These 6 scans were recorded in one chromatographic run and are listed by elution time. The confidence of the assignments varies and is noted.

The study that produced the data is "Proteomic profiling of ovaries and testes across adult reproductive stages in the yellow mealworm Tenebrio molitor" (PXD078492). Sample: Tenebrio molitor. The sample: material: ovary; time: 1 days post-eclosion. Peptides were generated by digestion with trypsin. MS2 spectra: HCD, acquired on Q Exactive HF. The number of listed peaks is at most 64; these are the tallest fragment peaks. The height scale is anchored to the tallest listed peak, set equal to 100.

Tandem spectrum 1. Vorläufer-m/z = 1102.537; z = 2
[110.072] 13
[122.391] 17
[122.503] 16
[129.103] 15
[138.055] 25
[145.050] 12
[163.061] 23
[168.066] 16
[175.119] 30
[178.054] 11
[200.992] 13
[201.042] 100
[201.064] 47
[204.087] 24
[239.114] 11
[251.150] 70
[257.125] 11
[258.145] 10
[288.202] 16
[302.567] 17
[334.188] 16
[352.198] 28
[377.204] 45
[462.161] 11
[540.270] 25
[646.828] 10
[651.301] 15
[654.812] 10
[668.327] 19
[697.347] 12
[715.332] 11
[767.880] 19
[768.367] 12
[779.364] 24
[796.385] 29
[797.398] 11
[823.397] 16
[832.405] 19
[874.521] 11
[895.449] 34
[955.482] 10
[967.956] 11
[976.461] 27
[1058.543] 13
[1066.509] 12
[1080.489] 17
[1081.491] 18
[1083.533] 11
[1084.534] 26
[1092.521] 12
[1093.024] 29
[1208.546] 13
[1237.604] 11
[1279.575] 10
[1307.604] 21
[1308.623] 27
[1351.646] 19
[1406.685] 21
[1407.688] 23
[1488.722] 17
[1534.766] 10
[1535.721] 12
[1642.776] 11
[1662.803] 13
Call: LHTFNTHNDQVVQQYTEK with an M+2 precursor [very strong]
Chemical formula: C96H144N28O32; Cleavages seen: 12 of 17; Protein match: Inosine triphosphate pyrophosphatase (GEV33_013836, A0A8J6L7N5); Organism: Tenebrio molitor; Neutral mass: 2203.059 Da (M+2 peak)
Annotation:
110.072: Imm-H
129.103: y1-H2O
239.114: internal HT
251.150: b2
257.125: internal QQ
258.145: y2-H2O
334.188: b3-H2O
352.198: b3
377.204: y3
540.270: y4
651.301: y5-NH3
668.327: y5
767.880: b13^2
779.364: y6-NH3
796.385: y6
823.397: b14-NH3^2
895.449: y7
967.956: y16-NH3^2
976.461: y16^2
1080.489: b9
1081.491: b9 isotope
1092.521: prec-H2O^2
1093.024: prec-NH3^2
1208.546: b10
1237.604: y10
1307.604: b11
1351.646: y11
1406.685: b12
1407.688: b12 isotope
1488.722: y12
1662.803: b14

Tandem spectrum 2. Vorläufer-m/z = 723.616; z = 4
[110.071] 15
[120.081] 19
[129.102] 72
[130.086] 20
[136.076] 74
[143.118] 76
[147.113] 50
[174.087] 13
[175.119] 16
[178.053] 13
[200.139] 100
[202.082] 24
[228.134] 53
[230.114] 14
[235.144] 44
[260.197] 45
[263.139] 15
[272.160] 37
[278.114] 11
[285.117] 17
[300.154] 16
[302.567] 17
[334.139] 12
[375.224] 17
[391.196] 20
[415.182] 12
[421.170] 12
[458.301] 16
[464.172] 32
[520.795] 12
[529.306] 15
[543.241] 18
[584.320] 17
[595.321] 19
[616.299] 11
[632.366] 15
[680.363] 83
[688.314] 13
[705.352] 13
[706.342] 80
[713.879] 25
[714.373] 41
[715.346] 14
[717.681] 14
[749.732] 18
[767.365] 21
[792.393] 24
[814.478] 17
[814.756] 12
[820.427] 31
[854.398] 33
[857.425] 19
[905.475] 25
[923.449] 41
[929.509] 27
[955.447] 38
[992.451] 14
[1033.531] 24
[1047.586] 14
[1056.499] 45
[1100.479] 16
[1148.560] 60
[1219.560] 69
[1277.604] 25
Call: NSTQPDGPATTGHGTPIAEKDATLTVGPR with an M+2 precursor [strong]
Chemical formula: C121H197N37O45; Cleavages seen: 7 of 28; Protein match: Catalase core domain-containing protein (GEV33_012579, A0A8J6H8U8); Organism: Tenebrio molitor; Neutral mass: 2890.435 Da (M+2 peak)
Annotation:
110.071: Imm-H
174.087: a2
175.119: y1
202.082: b2
285.117: b3-H2O
520.795: y10-NH3^2
529.306: y5
749.732: y23^3
814.478: y8
820.427: y25^3
929.509: y9

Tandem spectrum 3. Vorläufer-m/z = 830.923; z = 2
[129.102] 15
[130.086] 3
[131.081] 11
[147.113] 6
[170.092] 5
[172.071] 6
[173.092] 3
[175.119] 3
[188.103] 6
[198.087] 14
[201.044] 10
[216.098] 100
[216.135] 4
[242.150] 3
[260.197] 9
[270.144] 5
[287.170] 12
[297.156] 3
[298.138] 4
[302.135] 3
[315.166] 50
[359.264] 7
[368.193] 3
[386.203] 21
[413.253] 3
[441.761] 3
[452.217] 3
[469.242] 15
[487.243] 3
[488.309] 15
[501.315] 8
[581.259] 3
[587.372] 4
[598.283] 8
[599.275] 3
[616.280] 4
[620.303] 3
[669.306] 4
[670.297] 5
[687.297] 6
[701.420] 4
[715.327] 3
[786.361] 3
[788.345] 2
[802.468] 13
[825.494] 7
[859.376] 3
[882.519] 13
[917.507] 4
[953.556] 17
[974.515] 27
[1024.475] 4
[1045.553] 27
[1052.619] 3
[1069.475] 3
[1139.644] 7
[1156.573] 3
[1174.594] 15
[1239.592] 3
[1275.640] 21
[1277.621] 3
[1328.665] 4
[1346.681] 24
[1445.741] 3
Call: [+57.0215]-TGVATEAGDTNVEVLK [weak]
Neutral mass: 1659.831 Da
Annotation:
129.102: y1-H2O
130.086: y1-NH3
131.081: a1
147.113: y1
173.092: internal AT
188.103: a2
198.087: b2-H2O
216.098: b2
260.197: y2
287.170: a3
297.156: b3-H2O
302.135: internal ATE
315.166: b3
359.264: y3
368.193: b4-H2O
386.203: b4
469.242: b5-H2O
488.309: y4
587.372: y5
598.283: b6-H2O
701.420: y6
802.468: y7
859.376: b9
974.515: y9
1045.553: y10
1156.573: y11-H2O
1174.594: y11
1275.640: y12
1328.665: y13-H2O
1346.681: y13
1445.741: y14

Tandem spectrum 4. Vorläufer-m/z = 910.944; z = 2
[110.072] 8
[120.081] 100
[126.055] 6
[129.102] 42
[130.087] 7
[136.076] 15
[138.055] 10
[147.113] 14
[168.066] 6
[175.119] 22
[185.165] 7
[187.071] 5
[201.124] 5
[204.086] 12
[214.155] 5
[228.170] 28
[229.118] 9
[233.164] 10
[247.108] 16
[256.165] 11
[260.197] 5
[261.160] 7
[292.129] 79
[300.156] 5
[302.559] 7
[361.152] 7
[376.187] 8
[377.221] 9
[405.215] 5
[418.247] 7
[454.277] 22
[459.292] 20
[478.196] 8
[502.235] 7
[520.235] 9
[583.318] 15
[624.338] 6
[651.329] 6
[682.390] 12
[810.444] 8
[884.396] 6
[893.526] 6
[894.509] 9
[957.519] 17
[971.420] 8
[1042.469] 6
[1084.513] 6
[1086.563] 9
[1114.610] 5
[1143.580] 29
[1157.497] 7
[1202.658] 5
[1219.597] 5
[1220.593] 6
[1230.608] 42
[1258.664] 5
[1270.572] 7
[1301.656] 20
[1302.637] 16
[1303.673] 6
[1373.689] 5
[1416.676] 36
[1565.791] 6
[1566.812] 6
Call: SGFIDASGEFQVEH[+57.0215]IK [moderate]
Neutral mass: 1819.873 Da
Annotation:
110.072: Imm-H
120.081: Imm-F
129.102: y1-H2O
130.087: y1-NH3
147.113: y1
187.071: internal DA
201.124: internal ID-CO
229.118: internal ID
233.164: internal FI-CO
260.197: y2
261.160: internal FI
292.129: b3
300.156: internal IDA
376.187: internal FID
377.221: a4
405.215: b4
454.277: y3
502.235: b5-H2O
520.235: b5
583.318: y4
651.329: y11^2
682.390: y5
810.444: y6
957.519: y7
1086.563: y8
1143.580: y9
1230.608: y10
1301.656: y11
1416.676: y12

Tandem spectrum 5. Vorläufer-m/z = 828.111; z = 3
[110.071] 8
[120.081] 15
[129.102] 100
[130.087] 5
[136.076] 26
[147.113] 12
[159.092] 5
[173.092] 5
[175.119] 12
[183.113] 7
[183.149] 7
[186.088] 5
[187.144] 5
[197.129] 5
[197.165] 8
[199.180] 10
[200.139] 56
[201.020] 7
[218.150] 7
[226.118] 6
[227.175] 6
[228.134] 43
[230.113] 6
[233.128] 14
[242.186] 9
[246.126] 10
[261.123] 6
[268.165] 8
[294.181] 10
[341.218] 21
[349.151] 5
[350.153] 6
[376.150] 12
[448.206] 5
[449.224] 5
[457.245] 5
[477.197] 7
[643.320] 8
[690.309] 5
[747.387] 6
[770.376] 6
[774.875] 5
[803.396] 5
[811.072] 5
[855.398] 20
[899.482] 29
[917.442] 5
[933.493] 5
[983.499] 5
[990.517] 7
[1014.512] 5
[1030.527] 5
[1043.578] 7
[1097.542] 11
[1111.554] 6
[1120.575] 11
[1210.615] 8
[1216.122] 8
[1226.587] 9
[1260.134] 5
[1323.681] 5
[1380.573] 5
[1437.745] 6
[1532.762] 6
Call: KIPYDTVNLNLINKPDWYFK with an M+1 precursor [very strong]
Chemical formula: C119H177N27O31; Cleavages seen: 11 of 19; Protein match: 2-(3-amino-3-carboxypropyl)histidine synthase subunit 1 (GEV33_009815, A0A8J6L7H7); Organism: Tenebrio molitor; Neutral mass: 2481.311 Da (M+1 peak)
Annotation:
120.081: Imm-F
129.102: y1-H2O
130.087: y1-NH3
136.076: Imm-Y
147.113: y1
159.092: Imm-W
242.186: b2
294.181: y2
341.218: internal LNL
376.150: internal PYD
457.245: y3
477.197: internal PYDT
643.320: y4
690.309: internal PYDTVN
747.387: y18^3
855.398: y6
983.499: y7
990.517: y16^2
1097.542: y8
1111.554: y18-H2O^2
1120.575: y18^2
1210.615: y9
1437.745: y11

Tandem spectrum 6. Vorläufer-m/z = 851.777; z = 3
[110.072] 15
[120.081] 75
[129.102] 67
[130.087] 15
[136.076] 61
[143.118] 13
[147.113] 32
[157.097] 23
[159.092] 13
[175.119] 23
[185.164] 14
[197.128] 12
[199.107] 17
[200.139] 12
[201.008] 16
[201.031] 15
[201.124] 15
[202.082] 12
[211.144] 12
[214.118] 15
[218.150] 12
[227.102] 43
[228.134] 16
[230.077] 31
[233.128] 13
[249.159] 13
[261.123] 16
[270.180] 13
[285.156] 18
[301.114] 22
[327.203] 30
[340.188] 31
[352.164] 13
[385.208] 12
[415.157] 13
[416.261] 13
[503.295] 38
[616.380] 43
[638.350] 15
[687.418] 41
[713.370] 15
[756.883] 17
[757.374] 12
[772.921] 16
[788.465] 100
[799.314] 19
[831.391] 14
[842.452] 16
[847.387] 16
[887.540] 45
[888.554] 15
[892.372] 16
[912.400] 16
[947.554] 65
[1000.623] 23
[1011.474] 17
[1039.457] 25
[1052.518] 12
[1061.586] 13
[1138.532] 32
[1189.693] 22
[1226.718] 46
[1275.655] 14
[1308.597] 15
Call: NDANPATHAFVTSPELVTALSIAGR with an M+1 precursor [very strong]
Chemical formula: C111H178N32O37; Cleavages seen: 14 of 24; Protein match: Citrate hydro-lyase (GEV33_003536, A0A8J6HPP6); Organism: Tenebrio molitor; Neutral mass: 2552.309 Da (M+1 peak)
Annotation:
110.072: Imm-H
120.081: Imm-F
175.119: y1
199.107: internal PE-CO
201.124: internal VT
202.082: a2
227.102: internal PE
230.077: b2
301.114: b3
340.188: internal PEL
385.208: internal VTSP
415.157: b4
416.261: y4
503.295: y5
616.380: y6
687.418: y7
788.465: y8
887.540: y9
1000.623: y10
1039.457: b10
1138.532: b11
1226.718: y12
1308.597: b13-H2O